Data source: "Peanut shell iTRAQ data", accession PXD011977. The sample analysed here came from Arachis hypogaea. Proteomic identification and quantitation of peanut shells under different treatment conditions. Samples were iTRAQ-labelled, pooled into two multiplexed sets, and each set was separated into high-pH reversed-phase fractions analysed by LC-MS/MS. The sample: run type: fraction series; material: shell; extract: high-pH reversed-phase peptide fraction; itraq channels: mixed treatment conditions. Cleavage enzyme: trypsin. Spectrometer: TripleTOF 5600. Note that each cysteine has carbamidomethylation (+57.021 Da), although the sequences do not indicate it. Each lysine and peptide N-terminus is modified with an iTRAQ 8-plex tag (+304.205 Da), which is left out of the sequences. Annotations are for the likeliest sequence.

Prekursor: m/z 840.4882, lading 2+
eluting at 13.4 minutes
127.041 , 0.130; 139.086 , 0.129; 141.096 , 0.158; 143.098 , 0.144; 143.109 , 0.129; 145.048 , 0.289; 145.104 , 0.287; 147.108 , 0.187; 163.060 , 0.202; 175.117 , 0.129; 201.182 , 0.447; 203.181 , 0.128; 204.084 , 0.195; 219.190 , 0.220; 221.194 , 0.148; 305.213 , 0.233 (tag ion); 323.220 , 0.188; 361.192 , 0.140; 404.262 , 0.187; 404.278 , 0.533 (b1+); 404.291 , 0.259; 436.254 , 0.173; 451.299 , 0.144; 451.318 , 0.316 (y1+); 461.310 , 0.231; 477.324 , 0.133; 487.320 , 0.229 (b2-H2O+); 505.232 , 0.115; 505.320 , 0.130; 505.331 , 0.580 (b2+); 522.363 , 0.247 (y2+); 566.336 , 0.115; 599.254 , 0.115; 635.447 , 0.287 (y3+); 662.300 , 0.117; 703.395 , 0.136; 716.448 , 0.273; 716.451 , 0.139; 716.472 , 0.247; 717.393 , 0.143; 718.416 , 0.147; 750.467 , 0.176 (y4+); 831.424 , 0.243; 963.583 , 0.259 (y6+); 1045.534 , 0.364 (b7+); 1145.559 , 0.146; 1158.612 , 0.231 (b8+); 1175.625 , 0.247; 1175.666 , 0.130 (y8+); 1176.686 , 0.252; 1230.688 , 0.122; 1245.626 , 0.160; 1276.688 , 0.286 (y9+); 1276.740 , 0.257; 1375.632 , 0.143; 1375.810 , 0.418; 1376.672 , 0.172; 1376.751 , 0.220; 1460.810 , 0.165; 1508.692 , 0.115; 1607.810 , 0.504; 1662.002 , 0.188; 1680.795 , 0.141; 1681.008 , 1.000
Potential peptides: {"VTPN[+0.9840]NVDIAK": "90%"}
Modified residues: deamidation on N4 | Theoretical neutral mass: 1678.9715 Da | Precursor mass error: -5.7 ppm | Matched intensity: 27% | Residues whose order the peaks leave open: P3-N4, N5-V6